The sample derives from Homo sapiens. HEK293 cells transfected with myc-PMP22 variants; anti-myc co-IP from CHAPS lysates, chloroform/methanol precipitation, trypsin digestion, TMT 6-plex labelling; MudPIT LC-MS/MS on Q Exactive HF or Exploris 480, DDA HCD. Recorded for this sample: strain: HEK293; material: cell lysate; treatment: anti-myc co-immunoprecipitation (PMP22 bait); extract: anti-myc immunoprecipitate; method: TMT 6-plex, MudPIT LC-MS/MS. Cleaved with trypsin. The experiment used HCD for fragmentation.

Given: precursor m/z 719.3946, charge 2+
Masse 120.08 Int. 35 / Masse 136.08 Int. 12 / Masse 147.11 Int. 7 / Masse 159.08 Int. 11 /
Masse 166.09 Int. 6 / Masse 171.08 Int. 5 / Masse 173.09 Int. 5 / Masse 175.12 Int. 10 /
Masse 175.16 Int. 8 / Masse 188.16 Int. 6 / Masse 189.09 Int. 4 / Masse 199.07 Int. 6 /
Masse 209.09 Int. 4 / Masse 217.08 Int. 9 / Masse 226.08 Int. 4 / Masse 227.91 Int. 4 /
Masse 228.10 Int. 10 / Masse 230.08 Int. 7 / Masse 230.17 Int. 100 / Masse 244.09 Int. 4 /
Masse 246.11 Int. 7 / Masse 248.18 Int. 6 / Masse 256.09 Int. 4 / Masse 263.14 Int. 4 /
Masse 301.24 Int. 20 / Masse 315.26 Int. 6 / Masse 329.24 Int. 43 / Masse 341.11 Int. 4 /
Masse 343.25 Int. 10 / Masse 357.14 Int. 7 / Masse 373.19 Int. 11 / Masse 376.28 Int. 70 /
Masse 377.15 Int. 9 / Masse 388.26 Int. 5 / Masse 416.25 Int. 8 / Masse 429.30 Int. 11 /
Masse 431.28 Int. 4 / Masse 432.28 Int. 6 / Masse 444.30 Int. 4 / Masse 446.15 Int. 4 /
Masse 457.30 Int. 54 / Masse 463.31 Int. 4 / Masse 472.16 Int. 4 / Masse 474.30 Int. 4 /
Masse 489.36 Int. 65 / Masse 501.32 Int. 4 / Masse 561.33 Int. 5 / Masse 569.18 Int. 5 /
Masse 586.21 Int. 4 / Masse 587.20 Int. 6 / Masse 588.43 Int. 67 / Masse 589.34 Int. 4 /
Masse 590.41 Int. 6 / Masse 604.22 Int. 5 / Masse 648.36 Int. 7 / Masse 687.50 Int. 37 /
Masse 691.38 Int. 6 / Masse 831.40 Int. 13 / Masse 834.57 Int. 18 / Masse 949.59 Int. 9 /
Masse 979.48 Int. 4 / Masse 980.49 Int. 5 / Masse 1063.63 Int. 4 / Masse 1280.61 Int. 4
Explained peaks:
y(1)+ +K[TMT6plex]	376.28
y(2)+ +L	489.36
y(3)+ +V	588.43
y(4)+ +V	687.50
y(5)+ +F	834.57
y(6)+ +D	949.59
y(7)+ +N	1063.63
b(2)+ +TG	159.08
b(3)+ +S	246.11
b(6)+ +END	604.22
b(3)-H2O+	228.10
b(4)-H2O+	357.14
b(5)-NH3+	472.16
b(6)-H2O+	586.21
b(6)-NH3+	587.20
internal SE-CO	189.09
internal SE-H2O	199.07
internal SE	217.08
internal EN-H2O	226.08
internal ND	230.08
internal EN	244.09
internal NDF	377.15
internal SEND	446.15
imm F	120.08
whole tag	230.17
Putative IDs:
* TGSENDFVVLK[TMT6plex] | firm
Modified residues: a TMT 6/10/11-plex tag on K11 | Chemical formula: C61[13C]4H105N14[15N]O21 | Calculated mass: 1436.7714 Da | Mass error: +2.3 ppm | Matched intensity: 60% | Organism: Homo sapiens | Precursor neutral mass: 1436.775 Da